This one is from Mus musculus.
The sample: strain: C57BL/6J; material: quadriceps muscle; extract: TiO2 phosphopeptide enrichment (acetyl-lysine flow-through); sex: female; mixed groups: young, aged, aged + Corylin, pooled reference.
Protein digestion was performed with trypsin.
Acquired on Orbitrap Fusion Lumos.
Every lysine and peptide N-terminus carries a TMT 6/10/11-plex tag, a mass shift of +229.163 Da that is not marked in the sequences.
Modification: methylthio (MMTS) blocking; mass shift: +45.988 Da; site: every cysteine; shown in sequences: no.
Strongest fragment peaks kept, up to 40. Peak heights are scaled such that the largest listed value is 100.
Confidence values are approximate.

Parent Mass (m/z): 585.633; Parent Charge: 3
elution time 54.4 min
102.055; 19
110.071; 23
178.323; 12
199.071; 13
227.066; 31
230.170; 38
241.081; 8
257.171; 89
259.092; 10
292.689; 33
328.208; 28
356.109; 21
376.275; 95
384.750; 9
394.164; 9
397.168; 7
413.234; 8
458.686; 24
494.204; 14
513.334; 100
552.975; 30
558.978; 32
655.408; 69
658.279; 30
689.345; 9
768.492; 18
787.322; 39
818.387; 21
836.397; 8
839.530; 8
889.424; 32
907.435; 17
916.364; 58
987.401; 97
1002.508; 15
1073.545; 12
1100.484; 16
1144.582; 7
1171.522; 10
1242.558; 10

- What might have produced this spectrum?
  1. S[+79.9663]NFEEALAAHK: firm

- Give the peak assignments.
  102.06: imm. E, 110.07: imm. H, 230.17: cleaved tag, 241.08: internal-EE-H2O, 257.17: y2²⁺, 259.09: internal-EE, 292.69: y3²⁺, 328.21: y4²⁺, 376.28: y1, 384.75: y5²⁺, 397.17: b1, 413.23: b2-H3PO4, 513.33: y2, 552.98: parent-H3PO4³⁺, 655.41: y4, 658.28: b3, 689.35: b4-H3PO4, 768.49: y5, 787.32: b4, 818.39: b5-H3PO4, 839.53: y6, 889.42: b6-H3PO4, 916.36: b5, 987.40: b6, 1002.51: b7-H3PO4, 1073.55: b8-H3PO4, 1100.48: b7, 1144.58: b9-H3PO4, 1171.52: b8, 1242.56: b9